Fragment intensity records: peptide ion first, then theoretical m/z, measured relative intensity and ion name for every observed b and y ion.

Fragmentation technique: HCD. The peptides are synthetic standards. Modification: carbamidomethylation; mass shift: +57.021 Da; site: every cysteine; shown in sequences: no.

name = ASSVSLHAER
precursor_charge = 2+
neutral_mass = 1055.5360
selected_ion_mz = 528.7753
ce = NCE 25
{712.374, 100} y6,{449.741, 80} y8(2+),{512.258, 54} y4,{493.257, 42} y9(2+),{625.342, 26} y5,{898.474, 23} y8,{375.199, 22} y3,{406.225, 22} y7(2+)
{356.690, 19} y6(2+),{811.442, 15} y7,{159.076, 14} b2,{682.352, 12} b7,{175.119, 10} y1,{246.108, 9} b3,{304.162, 6} y2,{345.177, 6} b4
{432.209, 6} b5,{882.432, 5} b9,{753.389, 3} b8,{985.506, 3} y9
//

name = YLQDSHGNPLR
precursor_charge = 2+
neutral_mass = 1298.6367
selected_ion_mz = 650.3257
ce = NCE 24
{512.252, 100} y9(2+),{895.438, 47} y8,{1023.497, 47} y9,{568.794, 46} y10(2+),{556.320, 44} y5,{780.411, 35} y7,{693.379, 33} y6,{385.256, 29} y3
{915.396, 25} b8,{277.155, 24} b2,{175.119, 17} y1,{1125.532, 16} b10,{405.213, 15} b3,{520.240, 15} b4,{744.331, 15} b6,{499.299, 9} y4
{801.353, 7} b7,{390.709, 6} y7(2+),{607.272, 6} b5,{448.223, 5} y8(2+),{347.193, 2} y6(2+),{1136.581, 2} y10,{288.203, 1} y2,{1012.448, 1} b9
//

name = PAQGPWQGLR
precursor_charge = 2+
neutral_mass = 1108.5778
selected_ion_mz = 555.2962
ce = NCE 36
{813.437, 100} y7,{1012.532, 57} y9,{941.495, 49} y8,{756.415, 41} y6,{169.097, 31} b2,{175.119, 23} y1,{345.224, 19} y3,{297.156, 17} b3
{473.283, 16} y4,{354.177, 8} b4,{659.362, 7} y5,{407.222, 2} y7(2+)
//

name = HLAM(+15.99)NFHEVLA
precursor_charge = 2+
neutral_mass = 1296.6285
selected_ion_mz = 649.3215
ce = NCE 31
{498.721, 100} b8(2+),{548.256, 43} b9(2+),{434.200, 31} b7(2+),{251.150, 24} b2,{730.334, 10} b6,{604.798, 8} b10(2+),{1047.493, 6} y9,{203.139, 4} y2
{867.393, 4} b7,{583.266, 3} b5,{996.436, 3} b8,{322.187, 2} b3,{568.309, 2} y5,{1095.504, 2} b9,{1160.577, 2} y10,{976.456, 1} y8
//